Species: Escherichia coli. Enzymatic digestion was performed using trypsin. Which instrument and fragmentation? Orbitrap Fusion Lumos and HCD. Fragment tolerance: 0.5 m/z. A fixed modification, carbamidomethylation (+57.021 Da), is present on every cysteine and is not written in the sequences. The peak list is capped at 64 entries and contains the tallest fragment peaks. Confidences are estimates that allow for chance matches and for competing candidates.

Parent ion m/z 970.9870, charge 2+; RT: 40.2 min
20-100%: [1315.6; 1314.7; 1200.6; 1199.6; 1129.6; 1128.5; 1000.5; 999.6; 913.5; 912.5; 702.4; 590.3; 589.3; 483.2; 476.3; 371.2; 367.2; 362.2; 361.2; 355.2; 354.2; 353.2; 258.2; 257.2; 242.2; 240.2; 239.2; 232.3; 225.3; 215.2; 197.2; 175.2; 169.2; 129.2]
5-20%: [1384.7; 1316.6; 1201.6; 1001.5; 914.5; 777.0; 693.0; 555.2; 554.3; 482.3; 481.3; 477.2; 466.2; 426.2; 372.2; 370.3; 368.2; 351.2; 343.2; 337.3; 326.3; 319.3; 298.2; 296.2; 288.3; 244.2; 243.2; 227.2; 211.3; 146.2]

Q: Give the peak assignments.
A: 175.2 -> y1 +R, 232.3 -> y2 +G, 361.2 -> y3 +E, 476.3 -> y4 +D, 589.3 -> y5 +I, 702.4 -> y6 +I, 912.5 -> y8 +PL, 999.6 -> y9 +S, 1128.5 -> y10 +E, 1199.6 -> y11 +A, 1314.7 -> y12 +D, 371.2 -> b3 +ELQ, 225.3 -> b2-H2O, 353.2 -> b3-H2O, 481.3 -> b4-H2O, 482.3 -> b4-NH3, 215.2 -> a2, 343.2 -> a3, 362.2 -> y3 13C, 477.2 -> y4 13C, 590.3 -> y5 13C, 913.5 -> y8 13C, 1000.5 -> y9 13C, 1129.6 -> y10 13C, 1200.6 -> y11 13C, 1315.6 -> y12 13C

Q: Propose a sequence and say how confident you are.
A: ELQQQDAESPLIIDEGR
Match probability: 90%

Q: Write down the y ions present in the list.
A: y1, y2, y3, y4, y5, y6, y8, y9, y10, y11 and y12.

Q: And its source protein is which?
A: Transcriptional regulatory protein BaeR (baeR, P69228), residues 133 to 149.

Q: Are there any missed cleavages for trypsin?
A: Missed sites: 0.